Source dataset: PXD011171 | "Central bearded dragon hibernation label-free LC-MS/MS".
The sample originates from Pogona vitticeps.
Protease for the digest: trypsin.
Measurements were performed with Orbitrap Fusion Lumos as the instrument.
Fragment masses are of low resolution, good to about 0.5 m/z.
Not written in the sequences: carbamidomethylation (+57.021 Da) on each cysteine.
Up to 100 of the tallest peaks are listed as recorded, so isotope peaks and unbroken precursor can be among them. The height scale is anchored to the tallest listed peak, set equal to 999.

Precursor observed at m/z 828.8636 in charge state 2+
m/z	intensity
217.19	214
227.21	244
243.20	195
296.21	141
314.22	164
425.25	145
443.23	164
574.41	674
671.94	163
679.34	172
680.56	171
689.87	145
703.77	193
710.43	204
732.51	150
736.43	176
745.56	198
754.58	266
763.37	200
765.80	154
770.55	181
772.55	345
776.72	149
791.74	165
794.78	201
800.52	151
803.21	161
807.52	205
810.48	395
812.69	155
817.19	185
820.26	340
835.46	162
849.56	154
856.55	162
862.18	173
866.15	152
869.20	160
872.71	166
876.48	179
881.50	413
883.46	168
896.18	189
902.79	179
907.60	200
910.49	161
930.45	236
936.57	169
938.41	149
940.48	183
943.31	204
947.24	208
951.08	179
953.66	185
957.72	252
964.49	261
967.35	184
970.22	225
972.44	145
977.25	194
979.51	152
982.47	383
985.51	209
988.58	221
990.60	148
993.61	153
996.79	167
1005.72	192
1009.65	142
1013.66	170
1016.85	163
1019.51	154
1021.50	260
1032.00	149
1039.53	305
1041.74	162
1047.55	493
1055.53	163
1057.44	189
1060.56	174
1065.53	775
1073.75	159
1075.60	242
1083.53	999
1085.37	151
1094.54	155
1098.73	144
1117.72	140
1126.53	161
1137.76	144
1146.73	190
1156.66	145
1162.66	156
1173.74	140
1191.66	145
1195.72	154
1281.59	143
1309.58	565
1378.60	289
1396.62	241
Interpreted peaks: 1083.53 is b10, 1065.53 is b10-H2O, 574.41 is y5, 1309.58 is b12, 881.50 is b8, 810.48 is b7, 982.47 is b9, 820.26 is precursor-H2O²⁺, 1378.60 is b13-H2O, 964.49 is b9-H2O, 1396.62 is b13, 217.19 is b2-H2O, 243.20 is y2-H2O, 679.34 is b6
Assignment: FSSGYHMATTPESEL (0.99)
Elemental formula: C72H105N17O26S; Monoisotopic mass: 1655.7137 Da; Precursor error: -0.7 ppm; Observed mass: 1655.713 Da; Stretches of unproven order: F1-H6, P11-E12, E14-L15